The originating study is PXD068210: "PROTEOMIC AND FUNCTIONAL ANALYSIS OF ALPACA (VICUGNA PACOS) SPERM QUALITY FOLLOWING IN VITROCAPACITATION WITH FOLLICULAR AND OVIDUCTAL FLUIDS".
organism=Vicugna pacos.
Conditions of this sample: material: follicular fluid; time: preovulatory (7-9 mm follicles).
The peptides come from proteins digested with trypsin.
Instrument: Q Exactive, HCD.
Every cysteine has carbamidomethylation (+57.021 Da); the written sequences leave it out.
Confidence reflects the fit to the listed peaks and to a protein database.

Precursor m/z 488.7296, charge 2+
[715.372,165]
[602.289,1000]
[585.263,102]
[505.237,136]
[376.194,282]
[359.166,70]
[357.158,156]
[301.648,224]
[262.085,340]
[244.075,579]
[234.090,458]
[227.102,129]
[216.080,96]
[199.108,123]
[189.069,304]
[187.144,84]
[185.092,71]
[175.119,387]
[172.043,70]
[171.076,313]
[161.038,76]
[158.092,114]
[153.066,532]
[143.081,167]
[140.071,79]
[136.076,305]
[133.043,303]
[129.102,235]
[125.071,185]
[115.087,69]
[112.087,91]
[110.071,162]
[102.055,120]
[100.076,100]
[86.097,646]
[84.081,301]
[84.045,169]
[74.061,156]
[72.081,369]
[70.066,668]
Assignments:
ion	m/z
y_5	602.289
immonium P	70.066
immonium L/I	86.097
b_2-H2O	244.075
a_2	234.090
y_1	175.119
b_2	262.085
a_1	133.043
y_3	376.194
y_5²⁺	301.648
immonium E-H2O	84.045
y_6	715.372
b_3-H2O	357.158
immonium T	74.061
y_4	505.237
int(PE)	227.102
int(PE-CO)	199.108
immonium E	102.055
y_1-NH3	158.092
y_5-NH3	585.263
immonium R-NH3	112.087
y_3-NH3	359.166
Putative peptide: CTLPESNR
Estimated confidence: 99%
Precursor error: +0.3 ppm; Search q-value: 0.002; From protein: Albumin (ALB, A0A6I9IHM8); Residues: 461-468; Protein's organism: Vicugna pacos; Neutral mass: 975.445 Da; Peptide ends: one end was not made by the enzyme; Residues whose order the peaks leave open: C1-T2, S6-N7